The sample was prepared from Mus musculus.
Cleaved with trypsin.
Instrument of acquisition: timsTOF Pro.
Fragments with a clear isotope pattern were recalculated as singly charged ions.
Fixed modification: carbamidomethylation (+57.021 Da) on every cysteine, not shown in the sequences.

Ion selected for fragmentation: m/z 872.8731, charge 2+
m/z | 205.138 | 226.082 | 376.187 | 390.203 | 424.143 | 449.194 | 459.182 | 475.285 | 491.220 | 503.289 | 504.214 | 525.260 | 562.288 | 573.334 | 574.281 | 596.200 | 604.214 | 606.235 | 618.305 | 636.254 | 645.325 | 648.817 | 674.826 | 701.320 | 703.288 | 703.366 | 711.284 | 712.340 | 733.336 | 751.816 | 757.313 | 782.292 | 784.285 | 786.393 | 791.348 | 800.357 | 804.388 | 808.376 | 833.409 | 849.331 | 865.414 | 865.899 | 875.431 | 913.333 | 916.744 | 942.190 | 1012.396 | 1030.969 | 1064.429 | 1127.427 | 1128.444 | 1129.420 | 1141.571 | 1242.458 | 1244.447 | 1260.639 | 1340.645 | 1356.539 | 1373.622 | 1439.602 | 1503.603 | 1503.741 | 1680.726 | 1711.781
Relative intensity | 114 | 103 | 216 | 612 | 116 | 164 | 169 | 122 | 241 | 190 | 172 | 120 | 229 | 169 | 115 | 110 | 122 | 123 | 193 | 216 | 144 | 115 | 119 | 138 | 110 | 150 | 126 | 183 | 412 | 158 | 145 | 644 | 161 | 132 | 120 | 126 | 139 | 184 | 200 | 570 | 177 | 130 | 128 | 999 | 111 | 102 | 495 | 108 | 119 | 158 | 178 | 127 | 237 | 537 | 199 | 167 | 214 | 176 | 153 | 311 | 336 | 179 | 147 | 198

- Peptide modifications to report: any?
  Yes, namely oxidation on M9.

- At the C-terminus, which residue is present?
  R, arginine.

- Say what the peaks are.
  449.194 [y3+ +CNR], 782.292 [y6+ +M(ox)DA], 913.333 [y7+ +M], 1012.396 [y8+ +V], 1127.427 [y9+ +D], 1242.458 [y10+ +D], 751.816 [y12++ +FL], 390.203 [b3+ +IEF], 503.289 [b4+ +L], 618.305 [b5+ +D], 733.336 [b6+ +D], 849.331 [y7-CH4SO+], 376.187 [FLD internal]

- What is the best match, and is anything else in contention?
  1. IEFLDDVMM(ox)DACNR - 98%

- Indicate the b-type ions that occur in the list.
  b3, b4, b5 and b6.

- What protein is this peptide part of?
  Probable D-lactate dehydrogenase, mitochondrial (Ldhd, Q7TNG8), residues 276 to 289.

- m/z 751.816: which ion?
  m/z 751.816 is assigned as y12++, that is, the last 12 residues (FLDDVMMDACNR), charge 2+.